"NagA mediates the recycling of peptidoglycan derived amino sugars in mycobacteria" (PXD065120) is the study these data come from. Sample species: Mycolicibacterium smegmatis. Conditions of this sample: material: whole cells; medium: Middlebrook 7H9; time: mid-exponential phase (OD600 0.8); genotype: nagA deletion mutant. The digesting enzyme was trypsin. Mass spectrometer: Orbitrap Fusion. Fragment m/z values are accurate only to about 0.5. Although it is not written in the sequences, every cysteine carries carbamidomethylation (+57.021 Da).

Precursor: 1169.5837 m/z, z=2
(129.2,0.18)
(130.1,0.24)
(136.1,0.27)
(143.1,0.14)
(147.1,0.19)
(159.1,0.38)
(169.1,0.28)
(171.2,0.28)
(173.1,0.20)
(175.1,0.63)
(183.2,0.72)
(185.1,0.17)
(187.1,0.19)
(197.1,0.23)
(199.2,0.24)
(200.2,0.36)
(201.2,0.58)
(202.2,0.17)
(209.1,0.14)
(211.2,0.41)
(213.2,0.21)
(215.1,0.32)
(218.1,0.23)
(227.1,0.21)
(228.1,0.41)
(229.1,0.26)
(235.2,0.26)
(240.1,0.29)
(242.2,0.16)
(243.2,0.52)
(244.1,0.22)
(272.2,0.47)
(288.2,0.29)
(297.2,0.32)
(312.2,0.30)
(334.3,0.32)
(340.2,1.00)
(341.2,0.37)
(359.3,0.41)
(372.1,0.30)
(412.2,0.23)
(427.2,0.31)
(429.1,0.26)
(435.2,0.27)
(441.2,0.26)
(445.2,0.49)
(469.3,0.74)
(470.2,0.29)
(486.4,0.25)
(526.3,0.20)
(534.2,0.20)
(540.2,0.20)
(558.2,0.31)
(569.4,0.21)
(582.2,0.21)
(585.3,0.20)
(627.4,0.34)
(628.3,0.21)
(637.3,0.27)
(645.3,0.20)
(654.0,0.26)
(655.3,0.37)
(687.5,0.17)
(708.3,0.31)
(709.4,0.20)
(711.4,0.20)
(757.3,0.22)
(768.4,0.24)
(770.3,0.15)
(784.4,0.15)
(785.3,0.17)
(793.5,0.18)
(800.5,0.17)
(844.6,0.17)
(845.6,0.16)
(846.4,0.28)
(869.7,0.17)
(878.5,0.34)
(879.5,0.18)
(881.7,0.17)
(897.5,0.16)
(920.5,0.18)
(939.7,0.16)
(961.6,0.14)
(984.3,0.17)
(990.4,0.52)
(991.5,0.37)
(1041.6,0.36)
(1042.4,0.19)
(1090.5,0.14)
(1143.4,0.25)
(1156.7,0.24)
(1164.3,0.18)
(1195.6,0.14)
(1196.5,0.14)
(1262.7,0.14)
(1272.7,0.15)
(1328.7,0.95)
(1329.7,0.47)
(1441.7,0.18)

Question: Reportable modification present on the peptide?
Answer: Negative.

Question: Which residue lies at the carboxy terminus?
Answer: R (arginine).

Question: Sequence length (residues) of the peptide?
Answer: Length: 20 residues.

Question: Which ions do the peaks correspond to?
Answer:
175.1 y1 +R
288.2 y2 +I
359.3 y3 +A
708.3 y6 +SYV
878.5 y8 +AV
1041.6 y9 +Y
1156.7 y10 +D
1328.7 y12 +GD
1441.7 y13 +I
243.2 b2 +IE
340.2 b3 +P
582.2 b5 +LE
711.4 b6 +E
897.5 b7 +W
435.2 b4-H2O
215.1 a2
312.2 a3
136.1 imm Y
159.1 imm W
1042.4 y9 isotope
1329.7 y12 isotope

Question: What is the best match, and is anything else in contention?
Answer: IEPLEEWIGDDYAVSYVAIR
Probability: 0.99

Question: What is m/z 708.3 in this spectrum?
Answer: Ion y6 is the peak at m/z 708.3: the last 6 residues (SYVAIR), charge 1+.

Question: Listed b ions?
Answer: b2, b3, b5, b6 and b7.

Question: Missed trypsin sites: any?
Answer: None were missed.